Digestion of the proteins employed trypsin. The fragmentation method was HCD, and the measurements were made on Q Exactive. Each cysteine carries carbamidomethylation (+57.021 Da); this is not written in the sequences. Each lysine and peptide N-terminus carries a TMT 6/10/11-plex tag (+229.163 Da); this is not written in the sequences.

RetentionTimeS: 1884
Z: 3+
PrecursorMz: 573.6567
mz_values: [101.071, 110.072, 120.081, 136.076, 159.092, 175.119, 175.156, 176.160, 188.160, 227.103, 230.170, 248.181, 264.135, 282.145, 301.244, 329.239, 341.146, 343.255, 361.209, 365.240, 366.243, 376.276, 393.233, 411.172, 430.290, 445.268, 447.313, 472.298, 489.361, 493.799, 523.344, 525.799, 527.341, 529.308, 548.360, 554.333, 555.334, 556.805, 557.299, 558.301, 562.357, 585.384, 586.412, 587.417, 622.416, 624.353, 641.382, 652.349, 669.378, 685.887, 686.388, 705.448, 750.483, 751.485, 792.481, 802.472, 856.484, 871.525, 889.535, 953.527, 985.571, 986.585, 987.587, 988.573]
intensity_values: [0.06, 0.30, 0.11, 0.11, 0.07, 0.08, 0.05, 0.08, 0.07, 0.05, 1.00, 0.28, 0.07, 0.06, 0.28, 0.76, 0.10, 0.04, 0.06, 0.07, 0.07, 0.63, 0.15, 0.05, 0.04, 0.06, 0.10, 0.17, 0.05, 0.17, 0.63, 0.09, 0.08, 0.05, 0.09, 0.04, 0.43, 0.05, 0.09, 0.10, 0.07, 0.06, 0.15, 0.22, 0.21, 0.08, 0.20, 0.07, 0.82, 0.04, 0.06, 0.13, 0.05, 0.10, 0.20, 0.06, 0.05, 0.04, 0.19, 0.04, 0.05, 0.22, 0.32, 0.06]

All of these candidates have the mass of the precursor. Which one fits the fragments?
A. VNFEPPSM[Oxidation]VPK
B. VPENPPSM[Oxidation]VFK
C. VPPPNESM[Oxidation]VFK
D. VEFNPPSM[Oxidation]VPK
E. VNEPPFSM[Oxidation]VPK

B, that is, VPENPPSM[Oxidation]VFK. The number of matched b and y ions is 2 for A, 9 for B, 5 for C, 2 for D and 5 for E.

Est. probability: 99%
Fragment assignments: {"230.170": "tag ion", "669.378": "b4", "329.239": "b1", "376.276": "y1", "523.344": "y2", "555.334": "b3", "301.244": "a1", "986.585": "y7-CH4SO", "622.416": "y3", "641.382": "a4", "792.481": "y5-CH4SO", "889.535": "y6-CH4SO", "493.799": "y7-CH4SO++", "705.448": "y4-CH4SO", "120.081": "Imm-F", "341.146": "int(PEN)", "525.799": "y7++", "527.341": "a3", "264.135": "int(PPS-H2O)", "652.349": "b4-NH3", "282.145": "int(PPS)", "856.484": "y5", "227.103": "int(PE)", "953.527": "y6"}